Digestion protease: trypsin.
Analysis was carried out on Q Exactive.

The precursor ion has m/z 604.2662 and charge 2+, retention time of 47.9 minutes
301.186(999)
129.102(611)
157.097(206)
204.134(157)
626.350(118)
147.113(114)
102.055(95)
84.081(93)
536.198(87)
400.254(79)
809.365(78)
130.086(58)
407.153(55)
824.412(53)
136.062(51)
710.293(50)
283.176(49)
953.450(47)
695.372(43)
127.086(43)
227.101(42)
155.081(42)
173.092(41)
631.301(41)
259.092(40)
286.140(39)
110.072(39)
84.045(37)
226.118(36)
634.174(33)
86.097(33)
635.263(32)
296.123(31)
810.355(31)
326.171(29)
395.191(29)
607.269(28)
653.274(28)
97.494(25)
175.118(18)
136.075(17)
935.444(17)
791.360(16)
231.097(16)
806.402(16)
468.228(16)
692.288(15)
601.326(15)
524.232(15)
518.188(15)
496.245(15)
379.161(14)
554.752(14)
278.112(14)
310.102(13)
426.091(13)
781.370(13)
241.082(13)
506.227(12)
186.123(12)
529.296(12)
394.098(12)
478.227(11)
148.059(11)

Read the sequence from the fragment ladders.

Precursor m/z = 604.2662, charge = 2+, neutral mass = 1206.518 Da.

We read the y series from the C-terminus, starting from water plus a proton (19.018):
y1 147.113: +128.095 = K
y2 204.134: +57.021 = G
y3 301.186: +97.052 = P
y4 400.254: +99.068 = V
y5 529.296: +129.042 = E
y6 626.350: +97.054 = P
Beyond the last y ion, up to the whole peptide (MH+): 581.18 = a stretch of undetermined residues

Reading from the N-terminal end, the b series starts at a proton (1.007):
b? 157.097: +156.090 = a gap (could be R, or G + V, in either order)
b? 286.140: +129.043 = E

b 286.140 plus y 626.350 differs from the neutral mass plus two protons by 296.04 = a stretch of undetermined residues

What the steps support is [156.090 Da]E[296.04 Da]PEVPGK; they leave the rest open.

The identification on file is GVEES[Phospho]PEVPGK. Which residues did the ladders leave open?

The gap of 156.090 is GV, calculated 156.090.
The gap of 296.04 is ES[Phospho], calculated 296.041.
Whole peptide: calculated 1206.517 Da, measured 1206.518.

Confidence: confident
Ions assigned: 84.045: immonium E-H2O, 84.081: immonium K-NH3, 102.055: immonium E, 127.086: PG-CO internal, 129.102: a2, 130.086: y1-NH3, 147.113: y1, 155.081: PG internal, 157.097: b2, 186.123: y2-H2O, 204.134: y2, 227.101: PE internal, 231.097: EE-CO internal, 241.082: EE-H2O internal, 259.092: EE internal, 283.176: y3-H2O, 286.140: b3, 301.186: y3, 326.171: PEV internal, 394.098: ES[Phospho]P internal, 400.254: y4, 426.091: EES[Phospho] internal, 529.296: y5, 626.350: y6, 695.372: y7-H3PO4, 710.293: b7-H3PO4, 809.365: b8-H3PO4, 824.412: y8-H3PO4, 953.450: y9-H3PO4